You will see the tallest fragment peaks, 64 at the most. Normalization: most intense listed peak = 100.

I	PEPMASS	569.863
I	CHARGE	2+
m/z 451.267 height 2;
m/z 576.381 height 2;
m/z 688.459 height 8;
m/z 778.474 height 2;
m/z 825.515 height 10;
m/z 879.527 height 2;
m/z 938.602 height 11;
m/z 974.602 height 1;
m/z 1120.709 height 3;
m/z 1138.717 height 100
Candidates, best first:
1) SLIHLK(+86.04)TLK	low, 45%
2) SLLHLK(+86.04)TIK	low, 45%
Ion assignments for the leading candidate: 451.267 b4, 688.459 y5, 778.474 b6, 825.515 y6, 879.527 b7, 938.602 y7, 974.602 b8-H2O, 1138.717 precursor

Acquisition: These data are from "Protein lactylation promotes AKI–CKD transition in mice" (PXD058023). Material from Mus musculus was analysed. Recorded for this sample: material: kidney. Proteolytic enzyme: trypsin. What were the spectra measured on? timsTOF Pro. The software merged each recognised isotope cluster into one peak at charge 1.